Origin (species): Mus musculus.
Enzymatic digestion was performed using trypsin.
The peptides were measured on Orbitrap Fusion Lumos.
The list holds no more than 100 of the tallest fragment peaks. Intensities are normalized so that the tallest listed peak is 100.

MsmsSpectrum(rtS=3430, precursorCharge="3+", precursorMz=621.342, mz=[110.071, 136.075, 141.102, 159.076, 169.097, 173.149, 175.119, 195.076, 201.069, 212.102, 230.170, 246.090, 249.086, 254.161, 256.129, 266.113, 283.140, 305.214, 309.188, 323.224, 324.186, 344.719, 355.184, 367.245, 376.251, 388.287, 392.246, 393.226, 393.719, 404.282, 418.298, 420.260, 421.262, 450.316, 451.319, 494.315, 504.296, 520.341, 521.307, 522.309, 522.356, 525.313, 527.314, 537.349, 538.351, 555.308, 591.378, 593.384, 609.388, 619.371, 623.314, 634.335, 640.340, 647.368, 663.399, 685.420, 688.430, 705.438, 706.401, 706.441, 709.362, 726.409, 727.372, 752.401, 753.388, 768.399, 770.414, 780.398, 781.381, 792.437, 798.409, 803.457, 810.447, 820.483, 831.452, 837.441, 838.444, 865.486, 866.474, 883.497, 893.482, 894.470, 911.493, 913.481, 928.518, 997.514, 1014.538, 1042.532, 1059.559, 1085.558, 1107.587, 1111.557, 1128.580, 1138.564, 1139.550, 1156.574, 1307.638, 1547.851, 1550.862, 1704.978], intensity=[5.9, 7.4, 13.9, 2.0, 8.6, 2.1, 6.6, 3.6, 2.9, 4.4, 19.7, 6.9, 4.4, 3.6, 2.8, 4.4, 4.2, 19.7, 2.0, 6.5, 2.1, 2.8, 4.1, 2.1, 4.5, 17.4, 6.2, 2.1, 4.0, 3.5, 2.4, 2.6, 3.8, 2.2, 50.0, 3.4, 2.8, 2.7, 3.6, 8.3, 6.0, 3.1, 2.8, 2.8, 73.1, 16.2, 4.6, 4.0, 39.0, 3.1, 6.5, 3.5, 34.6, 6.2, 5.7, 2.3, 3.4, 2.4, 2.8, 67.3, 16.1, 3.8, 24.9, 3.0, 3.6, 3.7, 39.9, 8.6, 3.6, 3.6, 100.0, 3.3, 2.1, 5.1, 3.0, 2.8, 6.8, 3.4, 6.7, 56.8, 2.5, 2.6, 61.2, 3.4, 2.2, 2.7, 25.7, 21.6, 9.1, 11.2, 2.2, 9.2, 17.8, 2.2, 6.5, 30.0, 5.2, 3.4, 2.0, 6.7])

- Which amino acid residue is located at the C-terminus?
  The residue is lysine (K).

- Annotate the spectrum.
  451.32 is y1+ +K[TMTpro] | 538.35 is y2+ +S | 609.39 is y3+ +A | 706.44 is y4+ +P | 820.48 is y5+ +N | 254.16 is b2+ +RP | 367.25 is b3+ +I | 525.31 is b5+ +SA | 640.34 is b6+ +D | 727.37 is b7+ +S | 798.41 is b8+ +A | 911.49 is b9+ +I | 1042.53 is b10+ +M | 1156.57 is b11+ +N | 520.34 is y2-H2O+ | 591.38 is y3-H2O+ | 688.43 is y4-H2O+ | 344.72 is y4-H2O++ | 803.46 is y5-NH3+ | 175.12 is b3-H2O++ | 623.31 is b6-NH3+ | 709.36 is b7-H2O+ | 355.18 is b7-H2O++ | 780.40 is b8-H2O+ | 781.38 is b8-NH3+ | 893.48 is b9-H2O+ | 894.47 is b9-NH3+ | 1138.56 is b11-H2O+ | 1139.55 is b11-NH3+ | 1307.64 is b13-NH3+ | 770.41 is a8+ | 883.50 is a9+ | 1014.54 is a10+ | 1128.58 is a11+ | 141.10 is int PA-CO | 159.08 is int SA | 169.10 is int PA | 212.10 is int NP | 246.09 is int MN | 256.13 is int PAS | 283.14 is int NPA | 305.21 is cleaved tag

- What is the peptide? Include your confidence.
  RPISADSAIMNPASK[TMTpro]
Est. probability: 99%

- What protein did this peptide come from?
  Clathrin heavy chain 1 (Cltc, Q68FD5), residues 64 to 78; the same sequence is also encoded elsewhere (other genes: 1).

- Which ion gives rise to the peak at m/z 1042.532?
  For m/z 1042.532, the assignment is b10+: the first 10 residues (RPISADSAIM), charge 1+.